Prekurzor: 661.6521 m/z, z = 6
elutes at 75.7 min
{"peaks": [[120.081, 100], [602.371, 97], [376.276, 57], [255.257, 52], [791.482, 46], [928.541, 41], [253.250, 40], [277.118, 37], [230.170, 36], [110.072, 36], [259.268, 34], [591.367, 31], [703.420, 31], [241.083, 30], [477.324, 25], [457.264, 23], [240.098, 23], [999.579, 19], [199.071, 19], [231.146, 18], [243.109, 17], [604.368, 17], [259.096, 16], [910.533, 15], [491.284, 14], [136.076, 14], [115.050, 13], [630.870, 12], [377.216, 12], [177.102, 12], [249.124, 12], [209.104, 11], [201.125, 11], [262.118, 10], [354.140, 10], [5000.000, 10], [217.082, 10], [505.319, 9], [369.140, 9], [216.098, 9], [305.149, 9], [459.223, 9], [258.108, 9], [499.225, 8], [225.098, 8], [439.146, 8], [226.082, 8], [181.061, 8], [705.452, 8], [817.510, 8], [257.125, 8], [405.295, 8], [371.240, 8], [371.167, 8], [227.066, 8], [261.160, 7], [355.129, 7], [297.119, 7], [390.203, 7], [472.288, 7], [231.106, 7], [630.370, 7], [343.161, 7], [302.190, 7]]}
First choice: GGQQQEEESEEQNEGNSVLSGFNVEFLAHSLNTK(+229.16)
How sure: probable, 90%
Runners-up: none close
Modified residues: a TMT 6/10/11-plex tag on K34 | Chemical formula: C164[13C]4H259N46[15N]O64 | Calculated mass: 3963.8562 Da | Precursor mass error: +3.2 ppm | Cleavages seen: 11 of 33 | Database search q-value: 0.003 | Observed mass: 3963.869 Da
Interpreted peaks:
110.072 immonium H
115.050 b_2
120.081 immonium F
225.098 b_3-H2O
226.082 b_3-NH3
230.170 cleaved tag
243.109 b_3
343.161 internal NVE
354.140 b_4-NH3
371.167 b_4
376.276 y_1
390.203 internal EFL
477.324 y_2
491.284 y_7-H2O++
499.225 b_5
591.367 y_3
630.370 y_9++
791.482 y_5
910.533 y_6-H2O
928.541 y_6
999.579 y_7

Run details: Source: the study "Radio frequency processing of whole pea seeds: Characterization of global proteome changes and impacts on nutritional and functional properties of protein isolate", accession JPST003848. The biological material was derived from Lathyrus oleraceus subsp. oleraceus. Digestion enzyme: trypsin. Tandem mass spectra were obtained on Q Exactive.